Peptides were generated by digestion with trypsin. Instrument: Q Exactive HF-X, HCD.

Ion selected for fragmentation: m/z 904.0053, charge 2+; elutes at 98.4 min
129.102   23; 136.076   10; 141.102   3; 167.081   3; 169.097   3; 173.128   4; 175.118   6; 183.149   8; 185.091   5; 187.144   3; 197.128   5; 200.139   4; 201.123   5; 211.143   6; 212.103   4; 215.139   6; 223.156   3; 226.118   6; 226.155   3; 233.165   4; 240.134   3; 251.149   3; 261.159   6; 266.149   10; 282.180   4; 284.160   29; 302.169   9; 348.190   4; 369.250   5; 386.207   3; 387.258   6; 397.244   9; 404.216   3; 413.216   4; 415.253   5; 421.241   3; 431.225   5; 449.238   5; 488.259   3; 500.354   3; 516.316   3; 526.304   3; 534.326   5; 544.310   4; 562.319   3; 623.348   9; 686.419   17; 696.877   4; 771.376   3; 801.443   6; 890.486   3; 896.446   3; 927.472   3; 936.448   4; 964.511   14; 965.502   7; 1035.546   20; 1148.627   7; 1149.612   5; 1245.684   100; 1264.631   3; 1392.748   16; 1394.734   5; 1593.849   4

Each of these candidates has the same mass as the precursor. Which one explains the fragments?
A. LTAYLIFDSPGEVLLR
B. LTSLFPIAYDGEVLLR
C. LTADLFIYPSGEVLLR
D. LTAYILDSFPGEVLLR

B: LTSLFPIAYDGEVLLR. Matching the b and y ions to the spectrum gives 8 for A, 15 for B, 4 for C and 8 for D.

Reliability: very strong, 99%
Explained peaks: 136.076 = imm. Y; 173.128 = int(SL-CO); 175.118 = y(1)+; 183.149 = int(PI-CO); 187.144 = a(2)+; 197.128 = b(2)-H2O+; 201.123 = int(SL); 211.143 = int(PI); 215.139 = b(2)+; 233.165 = int(LF-CO); 261.159 = int(LF); 282.180 = int(PIA); 284.160 = b(3)-H2O+; 302.169 = b(3)+; 348.190 = int(SLF); 387.258 = a(4)+; 397.244 = b(4)-H2O+; 415.253 = b(4)+; 449.238 = int(TSLF); 500.354 = y(4)+; 534.326 = a(5)+; 544.310 = b(5)-H2O+; 562.319 = b(5)+; 623.348 = y(11)++; 686.419 = y(6)+; 696.877 = y(12)++; 801.443 = y(7)+; 964.511 = y(8)+; 1035.546 = y(9)+; 1148.627 = y(10)+; 1245.684 = y(11)+; 1392.748 = y(12)+